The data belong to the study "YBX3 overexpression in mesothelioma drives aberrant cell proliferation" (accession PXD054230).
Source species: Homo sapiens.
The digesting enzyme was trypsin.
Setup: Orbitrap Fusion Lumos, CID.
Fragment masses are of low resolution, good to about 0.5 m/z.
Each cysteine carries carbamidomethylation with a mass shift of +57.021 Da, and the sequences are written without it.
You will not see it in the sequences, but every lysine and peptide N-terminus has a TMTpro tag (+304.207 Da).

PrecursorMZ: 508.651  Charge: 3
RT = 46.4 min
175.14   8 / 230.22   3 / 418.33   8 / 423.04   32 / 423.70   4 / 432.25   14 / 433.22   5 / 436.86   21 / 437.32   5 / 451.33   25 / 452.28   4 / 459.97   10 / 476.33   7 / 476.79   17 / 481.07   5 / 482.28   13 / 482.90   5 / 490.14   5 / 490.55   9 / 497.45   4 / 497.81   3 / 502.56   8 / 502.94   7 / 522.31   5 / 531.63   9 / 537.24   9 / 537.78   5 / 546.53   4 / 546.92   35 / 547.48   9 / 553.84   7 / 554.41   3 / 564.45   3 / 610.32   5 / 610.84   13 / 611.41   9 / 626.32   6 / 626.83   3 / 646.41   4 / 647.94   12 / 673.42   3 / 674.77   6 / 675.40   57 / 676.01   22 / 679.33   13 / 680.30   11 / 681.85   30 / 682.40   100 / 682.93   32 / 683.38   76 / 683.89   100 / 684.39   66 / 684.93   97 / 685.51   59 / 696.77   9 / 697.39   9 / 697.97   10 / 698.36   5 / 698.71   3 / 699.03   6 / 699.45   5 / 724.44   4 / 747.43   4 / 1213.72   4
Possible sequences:
1) ILKEQER [85%]
2) other [15%]
PTMs: only the fixed ones
Molecular formula: C55[13C]14H120N14[15N]4O19
Cleavages seen: 6 of 6
Order not shown by the fragments: none
Peak annotations:
175.14 y1
432.25 y3
497.45 y5²⁺
553.84 y6²⁺
418.33 b1
531.63 b2
482.28 b3²⁺
546.92 b4²⁺
610.84 b5²⁺
675.40 b6²⁺
433.22 y3 iso1